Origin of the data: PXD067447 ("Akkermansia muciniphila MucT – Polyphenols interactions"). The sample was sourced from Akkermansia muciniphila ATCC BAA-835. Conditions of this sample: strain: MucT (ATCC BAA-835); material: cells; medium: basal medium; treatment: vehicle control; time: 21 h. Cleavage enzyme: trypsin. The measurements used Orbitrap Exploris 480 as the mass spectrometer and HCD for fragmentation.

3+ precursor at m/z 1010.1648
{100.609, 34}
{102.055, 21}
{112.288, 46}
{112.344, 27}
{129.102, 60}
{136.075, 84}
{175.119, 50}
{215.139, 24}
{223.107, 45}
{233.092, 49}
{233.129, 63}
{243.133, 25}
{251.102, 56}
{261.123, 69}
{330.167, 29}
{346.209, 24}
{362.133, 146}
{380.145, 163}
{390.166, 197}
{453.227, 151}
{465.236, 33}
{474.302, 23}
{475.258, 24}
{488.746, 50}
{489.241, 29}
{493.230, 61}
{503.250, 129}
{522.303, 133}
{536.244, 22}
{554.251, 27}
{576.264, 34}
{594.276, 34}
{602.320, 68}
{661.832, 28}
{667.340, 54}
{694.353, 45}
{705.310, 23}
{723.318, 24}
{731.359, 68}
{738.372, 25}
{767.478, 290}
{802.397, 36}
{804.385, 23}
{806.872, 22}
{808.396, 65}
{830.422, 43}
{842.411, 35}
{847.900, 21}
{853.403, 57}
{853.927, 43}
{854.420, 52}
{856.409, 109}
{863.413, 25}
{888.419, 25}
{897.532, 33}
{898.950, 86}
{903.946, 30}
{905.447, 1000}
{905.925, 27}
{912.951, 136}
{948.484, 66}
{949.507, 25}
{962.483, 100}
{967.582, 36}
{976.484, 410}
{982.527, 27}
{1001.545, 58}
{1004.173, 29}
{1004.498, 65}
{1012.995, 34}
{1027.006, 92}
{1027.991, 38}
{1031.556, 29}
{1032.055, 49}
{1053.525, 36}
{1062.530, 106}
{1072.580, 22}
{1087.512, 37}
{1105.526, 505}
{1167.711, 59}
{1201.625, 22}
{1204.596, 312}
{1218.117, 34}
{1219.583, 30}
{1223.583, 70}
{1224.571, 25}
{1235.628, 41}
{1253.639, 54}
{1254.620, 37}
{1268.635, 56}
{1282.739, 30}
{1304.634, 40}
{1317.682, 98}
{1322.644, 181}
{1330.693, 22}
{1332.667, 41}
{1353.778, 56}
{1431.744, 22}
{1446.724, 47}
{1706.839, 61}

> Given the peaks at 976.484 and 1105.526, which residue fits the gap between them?
The residue mass of glutamate (E) is 129.043, which matches the gap of 129.042.

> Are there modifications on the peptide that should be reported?
Negative.

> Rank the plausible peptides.
YSELTEEDKKVPYEIVEAPNGDAYIR (confident)

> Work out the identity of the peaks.
102.055 [Imm-E], 136.075 [Imm-Y], 175.119 [y1+], 215.139 [internal LT], 223.107 [a2+], 233.092 [b2-H2O+], 233.129 [internal PY-CO], 243.133 [internal EL], 251.102 [b2+], 261.123 [internal PY], 330.167 [internal SEL], 362.133 [b3-H2O+], 380.145 [b3+], 390.166 [internal PYE], 453.227 [y8++], 465.236 [a4+], 488.746 [y9++], 493.230 [b4+], 503.250 [internal PYEI], 522.303 [y4+], 576.264 [b5-H2O+], 594.276 [b5+], 602.320 [internal PYEIV], 661.832 [b11++], 694.353 [y6+], 705.310 [b6-H2O+], 723.318 [b6+], 731.359 [internal PYEIVE], 808.396 [y7+], 847.900 [b14-NH3++], 853.927 [y15++], 856.409 [b14++], 888.419 [y8-NH3+], 903.946 [b15-H2O++], 905.447 [y8+], 912.951 [b15++], 962.483 [b16++], 976.484 [y9+], 1004.498 [p-NH3+++], 1027.006 [b17++], 1031.556 [y18++], 1032.055 [y18++ 13C], 1053.525 [b18-H2O++], 1062.530 [b18++], 1087.512 [y10-H2O+], 1105.526 [y10+], 1204.596 [y11+], 1218.117 [y21++], 1223.583 [b10+], 1268.635 [y22++], 1304.634 [b11-H2O+], 1317.682 [y12+], 1322.644 [b11+], 1446.724 [y13+], 1706.839 [y15+]

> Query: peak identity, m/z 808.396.
m/z 808.396 is labelled y7+, which refers to the last 7 residues (NGDAYIR), charge 1+.